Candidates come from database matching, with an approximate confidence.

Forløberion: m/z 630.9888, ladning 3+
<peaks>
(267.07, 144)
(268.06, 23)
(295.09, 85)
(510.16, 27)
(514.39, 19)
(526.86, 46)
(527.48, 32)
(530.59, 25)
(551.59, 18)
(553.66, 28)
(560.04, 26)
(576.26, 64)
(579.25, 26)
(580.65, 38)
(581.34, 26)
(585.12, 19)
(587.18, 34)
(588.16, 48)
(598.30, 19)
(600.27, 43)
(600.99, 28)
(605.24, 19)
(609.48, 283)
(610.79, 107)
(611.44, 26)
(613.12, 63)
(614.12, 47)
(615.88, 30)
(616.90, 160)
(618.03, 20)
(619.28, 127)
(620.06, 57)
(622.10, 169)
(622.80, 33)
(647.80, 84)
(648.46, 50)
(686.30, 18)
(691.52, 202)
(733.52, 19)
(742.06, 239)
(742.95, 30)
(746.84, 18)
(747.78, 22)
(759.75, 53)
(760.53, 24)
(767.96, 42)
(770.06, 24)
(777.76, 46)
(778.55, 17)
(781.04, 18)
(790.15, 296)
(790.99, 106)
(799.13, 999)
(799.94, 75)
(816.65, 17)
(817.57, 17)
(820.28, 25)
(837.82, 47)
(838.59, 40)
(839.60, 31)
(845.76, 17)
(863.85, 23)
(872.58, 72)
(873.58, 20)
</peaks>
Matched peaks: [(619.28, "y9 2+"), (647.80, "y10 2+ +G"), (691.52, "y11 2+ +S"), (742.06, "y12 2+ +T"), (799.13, "y13 2+ +N"), (872.58, "y14 2+ +F"), (295.09, "b2 +FF"), (510.16, "b4 +NT"), (790.15, "y13-H2O 2+"), (579.25, "b5-H2O"), (267.07, "a2"), (610.79, "y9-NH3 2+ or y9-H2O 2+")]
Potential peptides:
* FFNTSGMK[+43.0058]YRELNLK, 80%

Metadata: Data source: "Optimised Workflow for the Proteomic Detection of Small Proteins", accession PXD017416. The sample under study is from Bacillus subtilis subsp. subtilis str. 168. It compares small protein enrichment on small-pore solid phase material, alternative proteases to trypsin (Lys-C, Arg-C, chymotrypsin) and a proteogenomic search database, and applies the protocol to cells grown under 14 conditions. The sample: strain: 168 trp+; material: cells; extract: Lys-C digest; method: LTQ Orbitrap Elite, CID. The digestion used trypsin. MS/MS fragmentation: CID. Fragment m/z values are accurate only to about 0.5.